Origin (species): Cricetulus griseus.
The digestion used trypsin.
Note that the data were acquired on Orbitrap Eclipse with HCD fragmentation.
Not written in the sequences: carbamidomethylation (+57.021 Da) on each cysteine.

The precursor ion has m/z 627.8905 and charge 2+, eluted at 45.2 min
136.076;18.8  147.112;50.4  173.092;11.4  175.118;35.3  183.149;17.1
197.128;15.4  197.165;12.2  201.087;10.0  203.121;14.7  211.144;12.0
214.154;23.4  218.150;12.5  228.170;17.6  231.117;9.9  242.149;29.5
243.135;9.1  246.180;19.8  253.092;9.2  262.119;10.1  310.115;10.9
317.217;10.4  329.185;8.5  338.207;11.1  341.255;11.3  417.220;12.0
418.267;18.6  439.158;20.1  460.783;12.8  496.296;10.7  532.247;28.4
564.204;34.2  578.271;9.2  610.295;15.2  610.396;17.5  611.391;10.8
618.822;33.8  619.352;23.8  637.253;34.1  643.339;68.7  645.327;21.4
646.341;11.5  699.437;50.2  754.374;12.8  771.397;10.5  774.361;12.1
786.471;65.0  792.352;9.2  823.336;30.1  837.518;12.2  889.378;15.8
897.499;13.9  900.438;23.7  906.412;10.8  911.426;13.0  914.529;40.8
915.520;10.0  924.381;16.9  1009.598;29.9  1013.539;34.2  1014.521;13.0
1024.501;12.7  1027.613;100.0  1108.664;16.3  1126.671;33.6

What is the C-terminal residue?
Lysine (K).

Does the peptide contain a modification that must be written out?
No.

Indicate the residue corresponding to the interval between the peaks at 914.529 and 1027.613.
Gap: 113.084 | Match: leucine or isoleucine (L/I) | Residue mass: 113.084

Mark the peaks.
147.112 y1, 211.144 b2-NH3, 228.170 b2, 246.180 y2, 317.217 y3, 341.255 b3, 418.267 y4, 460.783 b9-H2O^2, 496.296 b10-H2O^2, 699.437 y7, 786.471 y8, 837.518 b8, 897.499 y9-NH3, 914.529 y9, 1009.598 b10, 1027.613 y10, 1108.664 b11, 1126.671 y11

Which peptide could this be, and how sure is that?
1. KVLQSPAITAVK (confidence 99%)

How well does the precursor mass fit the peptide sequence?
m/z calculated: 627.8926. Resulting error: -3.4 ppm.

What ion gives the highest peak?
m/z 1027.613 is labelled y10, which refers to the last 10 residues (LQSPAITAVK), charge 1+.

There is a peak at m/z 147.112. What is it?
m/z 147.112 = y1; the last residue (K), charge 1+.